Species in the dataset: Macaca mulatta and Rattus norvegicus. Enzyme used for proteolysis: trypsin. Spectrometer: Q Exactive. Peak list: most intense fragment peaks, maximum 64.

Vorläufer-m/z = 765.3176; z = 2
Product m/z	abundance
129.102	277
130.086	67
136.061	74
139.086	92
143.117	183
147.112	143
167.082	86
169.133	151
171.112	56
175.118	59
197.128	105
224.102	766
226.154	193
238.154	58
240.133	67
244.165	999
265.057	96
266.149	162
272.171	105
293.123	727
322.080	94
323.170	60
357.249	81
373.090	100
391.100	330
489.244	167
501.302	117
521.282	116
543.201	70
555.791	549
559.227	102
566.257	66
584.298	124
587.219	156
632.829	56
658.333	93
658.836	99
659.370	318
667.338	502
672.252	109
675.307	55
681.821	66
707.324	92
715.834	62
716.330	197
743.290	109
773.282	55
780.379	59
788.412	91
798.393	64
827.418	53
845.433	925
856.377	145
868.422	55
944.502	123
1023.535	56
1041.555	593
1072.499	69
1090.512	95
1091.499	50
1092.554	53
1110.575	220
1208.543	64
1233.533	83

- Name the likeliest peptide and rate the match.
    S[Phospho]PGS[Phospho]PVGEGTGSLPK (confidence 99%)

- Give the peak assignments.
  y2 at 244.165, y9 at 845.433, b3-H3PO4 at 224.102, y11 at 1041.555, y12-H3PO4²⁺ at 555.791, b4-H3PO4 at 391.100, y7 at 659.370, y1-H2O at 129.102, y12-H3PO4 at 1110.575, parent-H3PO4²⁺ at 716.330, y2-H2O at 226.154, b6-H3PO4 at 587.219, internal PV-CO at 169.133, y1 at 147.112, y13-H3PO4²⁺ at 584.298, y10 at 944.502, y5 at 501.302, y11²⁺ at 521.282, internal PV at 197.128, b2 at 265.057, b3 at 322.080, y8 at 788.412, b2-H3PO4 at 167.082, y3 at 357.249, y1-NH3 at 130.086, y14²⁺ at 681.821, y12 at 1208.543, y11-H2O at 1023.535, y14-H3PO4²⁺ at 632.829, b8-H3PO4 at 773.282, y9-H2O at 827.418

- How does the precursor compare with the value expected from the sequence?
  Expected m/z 765.3179; deviation -0.3 ppm.

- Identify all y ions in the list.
  y1, y2, y3, y5, y7, y8, y9, y10, y11, y12 and y14.

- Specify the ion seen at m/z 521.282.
  The annotation at m/z 521.282 is y11²⁺, which stands for the last 11 residues (PVGEGTGSLPK), charge 2+.